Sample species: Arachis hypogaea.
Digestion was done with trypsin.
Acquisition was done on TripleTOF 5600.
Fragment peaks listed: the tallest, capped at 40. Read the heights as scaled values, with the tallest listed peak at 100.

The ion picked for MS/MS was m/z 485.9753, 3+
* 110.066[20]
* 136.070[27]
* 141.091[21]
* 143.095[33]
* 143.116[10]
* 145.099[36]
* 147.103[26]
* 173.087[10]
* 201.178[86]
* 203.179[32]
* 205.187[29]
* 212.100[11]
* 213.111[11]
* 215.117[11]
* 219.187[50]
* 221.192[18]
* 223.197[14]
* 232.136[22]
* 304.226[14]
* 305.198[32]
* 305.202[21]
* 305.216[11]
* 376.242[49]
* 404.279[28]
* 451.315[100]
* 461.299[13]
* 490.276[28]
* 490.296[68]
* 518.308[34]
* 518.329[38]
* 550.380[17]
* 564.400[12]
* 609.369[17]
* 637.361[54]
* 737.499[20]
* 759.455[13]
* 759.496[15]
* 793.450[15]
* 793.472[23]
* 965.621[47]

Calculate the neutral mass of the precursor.
The value is 1454.904 Da, the product of (m/z − 1.00728) and 3.

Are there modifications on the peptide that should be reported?
Yes, report an iTRAQ 8-plex tag on the N-terminus and an iTRAQ 8-plex tag on K8.

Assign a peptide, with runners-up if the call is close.
(itraq8)-ANFVGLVK(itraq8)
Chance of being right: 99%
Not ruled out: none close

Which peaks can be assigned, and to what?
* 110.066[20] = ?
* 136.070[27] = ?
* 141.091[21] = ?
* 143.095[33] = ?
* 143.116[10] = ?
* 145.099[36] = ?
* 147.103[26] = ?
* 173.087[10] = ?
* 201.178[86] = ?
* 203.179[32] = ?
* 205.187[29] = ?
* 212.100[11] = ?
* 213.111[11] = ?
* 215.117[11] = ?
* 219.187[50] = ?
* 221.192[18] = ?
* 223.197[14] = ?
* 232.136[22] = ?
* 304.226[14] = ?
* 305.198[32] = ?
* 305.202[21] = ?
* 305.216[11] = ?
* 376.242[49] = b1
* 404.279[28] = ?
* 451.315[100] = y1
* 461.299[13] = ?
* 490.276[28] = ?
* 490.296[68] = b2
* 518.308[34] = ?
* 518.329[38] = ?
* 550.380[17] = y2
* 564.400[12] = ?
* 609.369[17] = a3
* 637.361[54] = b3
* 737.499[20] = ?
* 759.455[13] = ?
* 759.496[15] = ?
* 793.450[15] = b5
* 793.472[23] = ?
* 965.621[47] = ?

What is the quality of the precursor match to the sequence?
-2.0 ppm, based on a calculated m/z of 485.9763.

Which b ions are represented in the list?
b1, b2, b3 and b5.